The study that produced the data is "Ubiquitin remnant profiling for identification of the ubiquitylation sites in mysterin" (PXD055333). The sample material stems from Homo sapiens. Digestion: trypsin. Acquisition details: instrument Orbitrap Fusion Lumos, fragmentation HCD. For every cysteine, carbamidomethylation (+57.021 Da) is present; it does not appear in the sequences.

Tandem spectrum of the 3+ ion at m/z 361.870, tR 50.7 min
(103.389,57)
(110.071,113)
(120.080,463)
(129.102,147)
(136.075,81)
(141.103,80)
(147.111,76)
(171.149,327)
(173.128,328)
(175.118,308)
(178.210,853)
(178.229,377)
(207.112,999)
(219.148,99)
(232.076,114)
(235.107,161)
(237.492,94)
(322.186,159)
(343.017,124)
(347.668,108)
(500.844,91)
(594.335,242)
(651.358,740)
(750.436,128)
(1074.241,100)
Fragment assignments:
m/z 120.080: imm(F)
m/z 175.118: y1
m/z 207.112: a2
m/z 235.107: b2
m/z 322.186: y2
m/z 651.358: y4
Peptide: SFVVSK(gg)FR
Assignment confidence: confident, 99%
Elemental formula: C50H78N14O13 | Monoisotopic mass: 1082.5873 Da | Cleavages seen: 4 of 7 | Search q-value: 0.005 | Measured neutral mass: 1082.588 Da | Order taken from the database: S1-F2, S5-K6